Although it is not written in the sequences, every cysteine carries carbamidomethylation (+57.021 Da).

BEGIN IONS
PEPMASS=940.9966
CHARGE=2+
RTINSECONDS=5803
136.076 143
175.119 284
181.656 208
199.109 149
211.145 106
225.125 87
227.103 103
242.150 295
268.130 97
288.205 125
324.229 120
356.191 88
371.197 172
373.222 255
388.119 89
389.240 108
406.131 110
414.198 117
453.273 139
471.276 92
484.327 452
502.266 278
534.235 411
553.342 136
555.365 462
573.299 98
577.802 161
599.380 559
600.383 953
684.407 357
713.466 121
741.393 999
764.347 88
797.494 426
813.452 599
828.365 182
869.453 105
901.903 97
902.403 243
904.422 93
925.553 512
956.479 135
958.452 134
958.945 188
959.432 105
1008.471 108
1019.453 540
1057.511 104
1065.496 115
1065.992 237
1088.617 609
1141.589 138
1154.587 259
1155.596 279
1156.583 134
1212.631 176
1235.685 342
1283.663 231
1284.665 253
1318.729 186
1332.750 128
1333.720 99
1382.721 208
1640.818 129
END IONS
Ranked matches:
- AGALWVAANVDPTLPTER | 0.90
Precursor error: -0.3 ppm; Backbone bonds with an ion: 7 of 17; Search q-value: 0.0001; Source protein: D-glycerol 3-phosphate phosphatase (Rv1692, O33194); Location: 143-160; Species: Mycobacterium tuberculosis; Precursor neutral mass: 1879.979 Da; Order not shown by the fragments: A1-W5, N9-D11, P12-L14, P15-E17
Annotated peaks: 175.119 (y1), 502.266 (y4), 813.452 (y7), 1141.589 (y10), 1212.631 (y11), 1283.663 (y12), 1382.721 (y13), 1284.665 (y12 M+1)
Apparently also in the isolation window: IQEEM(+15.99)FYQLEAPVLR, 2+, precursor 941.48. Ions: 242.150 (b2), 288.205 (y2), 371.197 (b3), 484.327 (y4), 555.365 (y5), 684.407 (y6), 797.494 (y7), 925.553 (y8), 1088.617 (y9), 1235.685 (y10)

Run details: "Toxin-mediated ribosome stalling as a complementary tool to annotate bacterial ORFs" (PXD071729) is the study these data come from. Source species: Mycobacterium tuberculosis H37Rv. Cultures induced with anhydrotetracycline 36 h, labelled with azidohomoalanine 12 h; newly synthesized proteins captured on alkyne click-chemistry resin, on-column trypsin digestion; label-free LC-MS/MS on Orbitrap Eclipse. Enzyme: trypsin. Acquired on Orbitrap Eclipse.